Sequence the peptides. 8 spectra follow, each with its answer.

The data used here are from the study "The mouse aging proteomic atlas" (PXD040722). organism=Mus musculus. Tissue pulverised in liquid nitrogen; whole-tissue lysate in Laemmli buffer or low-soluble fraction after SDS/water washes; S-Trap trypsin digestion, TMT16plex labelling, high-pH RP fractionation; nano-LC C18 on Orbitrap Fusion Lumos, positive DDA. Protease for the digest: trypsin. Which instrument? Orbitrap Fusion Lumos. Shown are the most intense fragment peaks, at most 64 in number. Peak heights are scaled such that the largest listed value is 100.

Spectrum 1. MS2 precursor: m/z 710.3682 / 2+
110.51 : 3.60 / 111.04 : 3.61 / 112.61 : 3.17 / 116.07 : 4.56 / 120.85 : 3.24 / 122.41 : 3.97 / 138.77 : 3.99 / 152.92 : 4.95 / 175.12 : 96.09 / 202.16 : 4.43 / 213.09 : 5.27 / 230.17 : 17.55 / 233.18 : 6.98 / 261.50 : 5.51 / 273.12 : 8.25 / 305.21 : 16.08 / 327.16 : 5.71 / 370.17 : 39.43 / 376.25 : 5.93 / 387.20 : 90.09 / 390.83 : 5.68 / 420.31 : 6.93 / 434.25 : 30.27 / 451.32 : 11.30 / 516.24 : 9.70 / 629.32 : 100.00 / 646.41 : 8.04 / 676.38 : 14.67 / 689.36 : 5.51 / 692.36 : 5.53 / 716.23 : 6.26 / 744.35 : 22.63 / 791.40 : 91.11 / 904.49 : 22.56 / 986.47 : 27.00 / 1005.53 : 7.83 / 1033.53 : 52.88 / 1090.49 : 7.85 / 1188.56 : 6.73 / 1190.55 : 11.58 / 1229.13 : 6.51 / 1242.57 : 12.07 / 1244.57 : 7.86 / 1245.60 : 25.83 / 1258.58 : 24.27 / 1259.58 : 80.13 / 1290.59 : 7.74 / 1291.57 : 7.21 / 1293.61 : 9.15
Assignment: [TMTpro]-ELEDIEPDR, probability 0.99
Bond coverage: 6 of 8
Peak identities:
ion	m/z
y1	175.12
int PD	213.09
y2-NH3	273.12
tag ion	305.21
y3-NH3	370.17
y3	387.20
b1	434.25
y4	516.24
y5	629.32
b3	676.38
y6	744.35
b4	791.40
b5	904.49
y8	986.47
a6	1005.53
b6	1033.53
b8	1245.60

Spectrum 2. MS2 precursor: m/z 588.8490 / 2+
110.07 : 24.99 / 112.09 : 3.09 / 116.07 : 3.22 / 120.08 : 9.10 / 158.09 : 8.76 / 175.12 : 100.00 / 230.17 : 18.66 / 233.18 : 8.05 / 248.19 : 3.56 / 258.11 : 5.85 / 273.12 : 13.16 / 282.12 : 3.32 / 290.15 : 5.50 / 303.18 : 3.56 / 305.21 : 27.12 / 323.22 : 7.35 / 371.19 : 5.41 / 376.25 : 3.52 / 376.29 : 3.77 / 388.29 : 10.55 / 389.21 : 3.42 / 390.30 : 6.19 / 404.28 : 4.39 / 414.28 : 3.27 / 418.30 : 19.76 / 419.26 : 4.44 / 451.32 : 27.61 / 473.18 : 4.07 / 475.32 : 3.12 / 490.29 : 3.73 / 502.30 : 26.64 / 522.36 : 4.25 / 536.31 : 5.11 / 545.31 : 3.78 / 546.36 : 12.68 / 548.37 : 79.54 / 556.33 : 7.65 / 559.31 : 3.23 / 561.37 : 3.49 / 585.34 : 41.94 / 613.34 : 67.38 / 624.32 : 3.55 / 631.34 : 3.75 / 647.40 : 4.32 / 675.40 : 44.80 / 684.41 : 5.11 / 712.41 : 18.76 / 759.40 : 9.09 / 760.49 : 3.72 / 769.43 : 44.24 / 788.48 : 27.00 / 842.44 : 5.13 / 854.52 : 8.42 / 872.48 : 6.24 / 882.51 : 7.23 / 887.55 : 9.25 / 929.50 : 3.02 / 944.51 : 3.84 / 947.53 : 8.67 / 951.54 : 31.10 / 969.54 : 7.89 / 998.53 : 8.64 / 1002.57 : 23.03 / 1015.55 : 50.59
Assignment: [TMTpro]-LQELVDR, probability 0.98
Bond coverage: 6 of 6
Peak identities:
ion	m/z
imm R-NH3	112.09
y1-NH3	158.09
y1	175.12
int QE	258.11
y2-NH3	273.12
y2	290.15
tag ion	305.21
int QEL	371.19
y3	389.21
a1	390.30
b1	418.30
y4	502.30
b2	546.36
y5	631.34
a3	647.40
b3	675.40
y6	759.40
a4	760.49
b4	788.48
b5	887.55
b6	1002.57

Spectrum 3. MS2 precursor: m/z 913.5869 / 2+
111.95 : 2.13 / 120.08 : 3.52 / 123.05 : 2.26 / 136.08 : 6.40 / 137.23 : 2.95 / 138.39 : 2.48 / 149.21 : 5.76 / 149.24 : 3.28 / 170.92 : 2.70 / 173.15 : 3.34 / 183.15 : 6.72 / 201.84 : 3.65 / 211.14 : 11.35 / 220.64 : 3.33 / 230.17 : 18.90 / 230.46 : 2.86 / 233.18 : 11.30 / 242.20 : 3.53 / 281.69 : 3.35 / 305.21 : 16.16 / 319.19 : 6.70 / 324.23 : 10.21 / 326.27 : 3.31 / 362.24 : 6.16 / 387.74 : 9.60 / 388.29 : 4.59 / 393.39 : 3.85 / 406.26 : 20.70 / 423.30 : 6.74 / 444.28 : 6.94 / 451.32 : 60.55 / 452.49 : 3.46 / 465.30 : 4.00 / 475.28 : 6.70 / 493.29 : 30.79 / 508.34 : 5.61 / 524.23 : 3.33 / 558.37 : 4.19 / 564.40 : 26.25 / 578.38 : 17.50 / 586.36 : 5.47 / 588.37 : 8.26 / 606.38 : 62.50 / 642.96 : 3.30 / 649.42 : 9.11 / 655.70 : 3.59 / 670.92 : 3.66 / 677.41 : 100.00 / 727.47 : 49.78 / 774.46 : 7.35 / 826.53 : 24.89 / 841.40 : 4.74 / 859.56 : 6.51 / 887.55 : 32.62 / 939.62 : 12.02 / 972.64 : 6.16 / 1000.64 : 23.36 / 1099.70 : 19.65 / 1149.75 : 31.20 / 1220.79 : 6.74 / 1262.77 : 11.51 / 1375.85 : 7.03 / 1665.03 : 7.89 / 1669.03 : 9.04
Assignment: [TMTpro]-TSLAPIIVYIK[TMTpro], probability 0.99
Bond coverage: 10 of 10
Peak identities:
ion	m/z
imm Y	136.08
int PI-CO	183.15
int PI	211.14
tag ion	305.21
int PII	324.23
b1	406.26
int PIIV	423.30
y1	451.32
a2	465.30
b2-H2O	475.28
b2	493.29
y2	564.40
a3	578.38
int PIIVY	586.36
b3-H2O	588.37
b3	606.38
a4	649.42
b4	677.41
y3	727.47
b5	774.46
y4	826.53
a6	859.56
b6	887.55
y5	939.62
a7	972.64
b7	1000.64
b8	1099.70
y7	1149.75
y8	1220.79
b9	1262.77
b10	1375.85

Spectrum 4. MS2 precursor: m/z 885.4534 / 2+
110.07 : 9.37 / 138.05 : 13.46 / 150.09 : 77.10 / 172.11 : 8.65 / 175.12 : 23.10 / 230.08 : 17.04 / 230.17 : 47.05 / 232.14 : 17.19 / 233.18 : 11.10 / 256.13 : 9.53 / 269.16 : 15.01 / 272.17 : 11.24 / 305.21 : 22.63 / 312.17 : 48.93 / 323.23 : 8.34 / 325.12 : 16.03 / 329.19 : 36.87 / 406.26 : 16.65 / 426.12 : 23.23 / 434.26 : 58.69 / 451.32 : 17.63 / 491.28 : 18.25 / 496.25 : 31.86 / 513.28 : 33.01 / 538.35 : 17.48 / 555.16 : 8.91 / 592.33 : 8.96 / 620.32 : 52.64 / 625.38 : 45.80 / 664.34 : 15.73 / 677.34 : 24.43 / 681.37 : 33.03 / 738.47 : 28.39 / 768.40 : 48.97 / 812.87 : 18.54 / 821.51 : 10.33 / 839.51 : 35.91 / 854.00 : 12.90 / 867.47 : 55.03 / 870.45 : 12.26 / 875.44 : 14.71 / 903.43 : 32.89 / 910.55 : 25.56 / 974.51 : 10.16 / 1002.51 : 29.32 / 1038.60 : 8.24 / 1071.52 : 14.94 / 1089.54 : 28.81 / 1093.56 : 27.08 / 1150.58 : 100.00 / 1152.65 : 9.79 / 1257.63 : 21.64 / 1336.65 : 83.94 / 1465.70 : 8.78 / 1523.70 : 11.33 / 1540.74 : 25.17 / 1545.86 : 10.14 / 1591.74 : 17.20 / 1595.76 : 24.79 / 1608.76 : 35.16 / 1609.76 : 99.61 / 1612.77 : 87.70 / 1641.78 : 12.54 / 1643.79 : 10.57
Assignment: [TMTpro]-EGEGPEVSPAPSPGR, probability 0.99
Bond coverage: 11 of 14
Peak identities:
ion	m/z
y1	175.12
y2	232.14
int SPA	256.13
tag ion	305.21
y3-NH3	312.17
y3	329.19
a1	406.26
b1	434.26
b2	491.28
y5-NH3	496.25
y5	513.28
a3	592.33
b3	620.32
y7-NH3	664.34
b4	677.34
y7	681.37
y8	768.40
y9	867.47
a6	875.44
b6	903.43
a7	974.51
b7	1002.51
b8-H2O	1071.52
b8	1089.54
y11	1093.56
y12	1150.58
b10	1257.63
y14	1336.65

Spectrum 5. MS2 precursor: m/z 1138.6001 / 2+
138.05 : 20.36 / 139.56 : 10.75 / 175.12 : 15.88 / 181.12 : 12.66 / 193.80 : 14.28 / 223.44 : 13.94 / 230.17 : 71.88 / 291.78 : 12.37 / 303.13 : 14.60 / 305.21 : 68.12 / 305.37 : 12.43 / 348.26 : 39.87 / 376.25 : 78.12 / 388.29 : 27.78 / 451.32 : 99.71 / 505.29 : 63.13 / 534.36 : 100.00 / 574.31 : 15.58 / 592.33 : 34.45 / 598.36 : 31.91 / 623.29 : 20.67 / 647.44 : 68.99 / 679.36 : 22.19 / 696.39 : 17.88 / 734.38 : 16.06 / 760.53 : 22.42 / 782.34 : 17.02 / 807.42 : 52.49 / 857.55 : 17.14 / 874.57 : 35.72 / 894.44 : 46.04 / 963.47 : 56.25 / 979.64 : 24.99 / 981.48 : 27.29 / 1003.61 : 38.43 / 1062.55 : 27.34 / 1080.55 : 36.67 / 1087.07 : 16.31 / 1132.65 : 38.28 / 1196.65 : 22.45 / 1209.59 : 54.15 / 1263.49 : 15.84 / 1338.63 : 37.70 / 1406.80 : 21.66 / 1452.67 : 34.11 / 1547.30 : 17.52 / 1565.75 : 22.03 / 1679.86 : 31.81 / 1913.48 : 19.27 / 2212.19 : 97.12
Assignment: [TMTpro]-AESSQSSVEENLLM[Oxidation]K[TMTpro], probability 0.99
Bond coverage: 14 of 14
Peak identities:
ion	m/z
int SSQ	303.13
tag ion	305.21
a1	348.26
b1	376.25
y1	451.32
b2	505.29
y2-CH4SO	534.36
b3-H2O	574.31
b3	592.33
y2	598.36
y3-CH4SO	647.44
b4	679.36
y4-CH4SO	760.53
b5	807.42
y5-CH4SO	874.57
b6	894.44
b7-H2O	963.47
b7	981.48
y6-CH4SO	1003.61
b8	1080.55
y7-CH4SO	1132.65
y7	1196.65
b9	1209.59
b10	1338.63
b11	1452.67
b12	1565.75

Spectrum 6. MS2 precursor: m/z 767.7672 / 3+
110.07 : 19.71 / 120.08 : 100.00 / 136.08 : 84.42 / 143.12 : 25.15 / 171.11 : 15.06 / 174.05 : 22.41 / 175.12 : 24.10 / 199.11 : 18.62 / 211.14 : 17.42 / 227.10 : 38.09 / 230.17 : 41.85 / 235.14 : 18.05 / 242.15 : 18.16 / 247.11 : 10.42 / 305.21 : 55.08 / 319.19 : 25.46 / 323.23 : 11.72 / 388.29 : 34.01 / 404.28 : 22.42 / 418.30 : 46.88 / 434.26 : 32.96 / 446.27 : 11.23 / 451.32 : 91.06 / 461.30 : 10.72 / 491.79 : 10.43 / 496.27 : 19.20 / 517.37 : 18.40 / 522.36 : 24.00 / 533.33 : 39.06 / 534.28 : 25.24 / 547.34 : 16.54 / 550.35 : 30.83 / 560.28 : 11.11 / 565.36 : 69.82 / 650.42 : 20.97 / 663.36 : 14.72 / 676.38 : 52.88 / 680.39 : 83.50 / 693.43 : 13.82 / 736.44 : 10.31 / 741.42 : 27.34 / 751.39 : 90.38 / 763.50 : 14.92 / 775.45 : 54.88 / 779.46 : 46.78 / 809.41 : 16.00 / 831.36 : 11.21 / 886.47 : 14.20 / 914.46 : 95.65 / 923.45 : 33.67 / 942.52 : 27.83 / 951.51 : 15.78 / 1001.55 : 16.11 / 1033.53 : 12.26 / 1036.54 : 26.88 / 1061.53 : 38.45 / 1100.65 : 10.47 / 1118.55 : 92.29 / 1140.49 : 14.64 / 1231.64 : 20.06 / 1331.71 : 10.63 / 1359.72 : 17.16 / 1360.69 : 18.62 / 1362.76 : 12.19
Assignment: [TMTpro]-NDFQNLQQVFLQAK[TMTpro], probability 0.99
Bond coverage: 8 of 13
Peak identities:
ion	m/z
imm F	120.08
tag ion	305.21
y1	451.32
y2	522.36
b2	534.28
y3	650.42
y4	763.50
b4	809.41
b5	923.45
b6	1036.54

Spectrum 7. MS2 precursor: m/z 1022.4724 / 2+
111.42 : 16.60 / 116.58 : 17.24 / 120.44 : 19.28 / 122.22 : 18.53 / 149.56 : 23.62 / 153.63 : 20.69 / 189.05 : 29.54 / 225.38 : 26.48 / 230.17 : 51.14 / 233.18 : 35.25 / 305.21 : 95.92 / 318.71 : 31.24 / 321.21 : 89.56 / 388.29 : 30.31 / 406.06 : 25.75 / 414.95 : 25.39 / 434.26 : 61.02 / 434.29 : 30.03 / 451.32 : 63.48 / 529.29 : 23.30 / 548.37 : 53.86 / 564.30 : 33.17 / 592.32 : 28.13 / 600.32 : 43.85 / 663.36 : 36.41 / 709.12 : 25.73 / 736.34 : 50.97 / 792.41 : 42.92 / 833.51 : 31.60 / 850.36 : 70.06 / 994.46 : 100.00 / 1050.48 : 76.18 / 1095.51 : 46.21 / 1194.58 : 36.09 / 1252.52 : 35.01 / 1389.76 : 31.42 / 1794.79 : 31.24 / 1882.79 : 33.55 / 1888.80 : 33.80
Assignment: [+304.2071]-EGTAESDTVC[+45.9877]TC[+45.9877]K[+304.2071], probability 0.90
Peak identities:
ion	m/z
tag ion	305.21
b1	434.26
y1	451.32
b3	592.32
y2	600.32
b4	663.36
b5	792.41
y4	850.36
b7	994.46
y6	1050.48
b8	1095.51
b9	1194.58
y8	1252.52

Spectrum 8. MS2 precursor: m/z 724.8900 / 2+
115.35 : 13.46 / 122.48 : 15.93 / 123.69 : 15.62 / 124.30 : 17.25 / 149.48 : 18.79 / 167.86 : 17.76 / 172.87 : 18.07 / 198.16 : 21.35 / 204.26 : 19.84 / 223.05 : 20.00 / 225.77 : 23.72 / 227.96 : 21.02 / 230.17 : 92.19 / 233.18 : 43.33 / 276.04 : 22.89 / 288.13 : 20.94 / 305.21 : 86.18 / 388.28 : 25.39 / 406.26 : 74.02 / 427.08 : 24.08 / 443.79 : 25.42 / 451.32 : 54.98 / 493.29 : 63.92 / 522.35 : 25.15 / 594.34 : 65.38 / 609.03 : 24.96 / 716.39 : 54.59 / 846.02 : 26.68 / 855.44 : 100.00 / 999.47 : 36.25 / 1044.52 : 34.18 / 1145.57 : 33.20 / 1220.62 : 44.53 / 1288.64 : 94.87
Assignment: [+304.2071]-TSTPSC[+45.9877]AK[+304.2071], probability 0.90
Peak identities:
ion	m/z
tag ion	305.21
b1	406.26
y1	451.32
b2	493.29
y2	522.35
b3	594.34
y5	855.44